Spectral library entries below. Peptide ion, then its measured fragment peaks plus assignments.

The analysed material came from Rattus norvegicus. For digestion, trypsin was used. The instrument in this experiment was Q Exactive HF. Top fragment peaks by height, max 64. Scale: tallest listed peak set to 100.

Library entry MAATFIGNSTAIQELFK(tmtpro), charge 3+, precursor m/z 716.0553
110.071,"8"
120.081,"32" "imm. F"
136.076,"12"
141.102,"4"
157.097,"3"
157.133,"4"
159.091,"4"
173.092,"3" "int(AT)"
175.090,"13" "a2"
175.118,"4"
198.124,"3"
203.085,"16" "b2"
213.087,"4"
215.139,"5"
226.118,"4"
230.113,"6" "int(QE-CO)"
230.170,"9"
233.165,"5"
233.180,"3"
240.098,"5" "int(QE-H2O)"
241.082,"7"
242.149,"6" "int(IQ)"
258.109,"20" "int(QE)"
274.122,"10" "b3"
302.150,"3"
305.214,"8" "whole tag"
323.225,"3"
348.256,"7"
354.160,"4"
357.159,"7" "b4-H2O"
371.191,"8" "int(IQE)"
375.168,"5" "b4"
388.288,"6"
391.197,"3" "int(AATF)"
396.151,"3"
450.317,"4"
451.319,"79" "y1"
467.240,"4"
504.228,"8" "b5-H2O"
522.239,"4" "b5"
526.262,"3"
527.246,"3"
538.352,"3"
548.372,"4"
558.292,"4"
597.385,"4"
598.388,"100" "y2"
614.383,"5"
617.310,"5" "b6-H2O"
635.322,"5" "b6"
675.330,"4"
711.472,"28" "y3"
750.413,"7"
822.503,"5" "y4-H2O"
840.514,"19" "y4"
950.563,"6" "y5-H2O"
951.550,"8" "y5-NH3"
958.441,"8"
968.571,"9" "y5"
976.453,"6" "b10-H2O"
1029.475,"7"
1047.483,"11"
1047.491,"4" "b11-H2O"
1065.501,"6" "b11"
Est. probability: 99%

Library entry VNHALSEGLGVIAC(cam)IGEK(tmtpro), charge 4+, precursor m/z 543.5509
110.071,"7" "imm. H"
116.016,"5"
120.081,"8"
141.066,"5"
143.118,"5" "int(GL-CO)"
157.134,"3" "int(AL-CO)"
159.076,"7" "int(EG-CO)"
171.113,"4" "int(GL)"
175.119,"4"
185.129,"4" "int(AL)"
185.165,"3"
187.071,"8" "int(EG)"
209.103,"3" "int(HA)"
217.082,"3" "int(SE)"
230.170,"5"
232.075,"10" "int(AC(cam))"
246.127,"13" "int(C(cam)I-CO)"
270.181,"10" "int(LGV)"
274.122,"3" "int(C(cam)I)"
305.215,"8" "whole tag"
323.146,"3" "int(NHA)"
331.144,"3" "int(C(cam)IG)"
341.218,"7" "int(GVIA)"
345.159,"10" "int(IAC(cam))"
351.141,"3"
351.178,"11" "b3"
388.288,"4"
422.215,"16" "b4"
433.273,"7"
450.317,"4"
451.320,"71" "y1"
501.249,"3"
507.292,"8"
526.299,"6"
535.299,"18" "b5"
562.352,"13" "y2-H2O"
580.363,"28" "y2"
604.321,"5" "b6-H2O"
619.374,"10" "y3-H2O"
622.331,"6" "b6"
636.381,"6"
637.384,"100" "y3"
709.327,"3"
733.362,"5" "b7-H2O"
750.468,"22" "y4"
751.373,"7" "b7"
790.384,"6" "b8-H2O"
808.395,"36" "b8"
865.414,"6"
879.433,"3"
893.484,"8" "a9"
910.499,"10" "y5"
921.479,"13" "b9"
950.505,"5" "a10"
960.486,"10" "b10-H2O"
964.485,"3"
978.501,"71" "b10"
981.537,"6" "y6"
1031.560,"3"
1049.574,"10" "a11"
1059.556,"8" "b11-H2O"
1077.570,"44" "b11"
1190.654,"6" "b12"
1261.691,"4" "b13"
Est. probability: 99%

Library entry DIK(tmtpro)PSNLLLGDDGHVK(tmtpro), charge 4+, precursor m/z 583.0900
110.071,"36" "imm. H"
157.097,"15" "int(PS-CO)"
185.092,"17" "int(PS)"
199.181,"7"
201.123,"100" "a2"
202.082,"9" "int(SN)"
213.087,"12"
228.134,"6" "int(NL)"
229.118,"11" "b2"
230.170,"11"
281.124,"14" "int(PSN-H2O)"
299.135,"31" "int(PSN)"
300.119,"7"
305.215,"69" "whole tag"
315.166,"10" "int(SNL)"
323.225,"14"
341.219,"6" "int(NLL)"
376.252,"8"
384.224,"14"
388.288,"91"
405.315,"10"
412.219,"23" "int(PSNL)"
440.283,"11"
451.320,"86" "y1"
454.169,"8"
461.305,"22"
482.164,"8"
525.303,"9" "int(PSNLL)"
546.393,"7" "int(IK(tmtpro))"
550.389,"56" "y2"
564.404,"14"
565.368,"7"
567.252,"7"
574.388,"20"
581.232,"7"
595.247,"10"
602.348,"8"
633.426,"13" "a3"
661.421,"84" "b3"
687.448,"22" "y3"
694.316,"9"
708.331,"7"
731.439,"9" "int(K(tmtpro)PSN)"
744.469,"26" "y4"
769.348,"17"
844.522,"7"
859.496,"21" "y5"
866.401,"33"
953.432,"11"
959.553,"7" "b6"
974.523,"12" "y6"
1013.534,"6" "y7-H2O"
1031.544,"83" "y7"
1068.461,"9"
1102.597,"8"
1126.618,"7" "y8-H2O"
1144.629,"93" "y8"
1220.714,"19"
1257.713,"58" "y9"
1328.775,"8"
1370.797,"16" "y10"
1484.840,"12" "y11"
1571.871,"16" "y12"
1668.923,"16" "y13"
Est. probability: 99%

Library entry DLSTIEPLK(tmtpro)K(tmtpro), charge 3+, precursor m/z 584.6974
110.071,"3"
136.076,"5"
159.092,"2"
171.077,"5" "int(ST-H2O)"
183.113,"2"
183.149,"2"
187.144,"6" "int(TI-CO)"
189.087,"3" "int(ST)"
201.123,"43" "a2"
215.139,"3" "int(TI)"
229.118,"22" "b2"
230.170,"6"
233.181,"2"
238.155,"3"
243.134,"2" "int(IE)"
266.150,"2"
284.161,"6"
298.140,"11" "b3-H2O"
305.215,"5" "whole tag"
312.156,"2"
316.150,"3" "b3"
323.225,"2"
354.163,"2"
381.177,"13"
388.288,"5"
399.188,"14" "b4-H2O"
417.198,"2" "b4"
451.320,"20" "y1"
466.265,"1"
512.272,"3" "b5-H2O"
550.389,"3"
643.446,"3" "int(PLK(tmtpro))"
682.374,"7"
723.486,"2"
728.502,"3"
772.489,"2" "int(EPLK(tmtpro))"
789.553,"1"
845.437,"3"
864.597,"3"
883.622,"11" "y2"
932.622,"2"
933.622,"14"
935.633,"5"
936.634,"7"
937.638,"9"
938.640,"9"
939.641,"12"
974.478,"2"
996.707,"6" "y3"
1043.653,"3"
1048.670,"13"
1061.664,"4"
1066.680,"15"
1093.759,"100" "y4"
1177.761,"4"
1180.766,"3"
1204.791,"16" "y5-H2O"
1222.802,"32" "y5"
1280.810,"3"
1335.887,"10" "y6"
1367.844,"3"
1436.934,"4" "y7"
1487.946,"3"
1523.966,"5" "y8"
Est. probability: 99%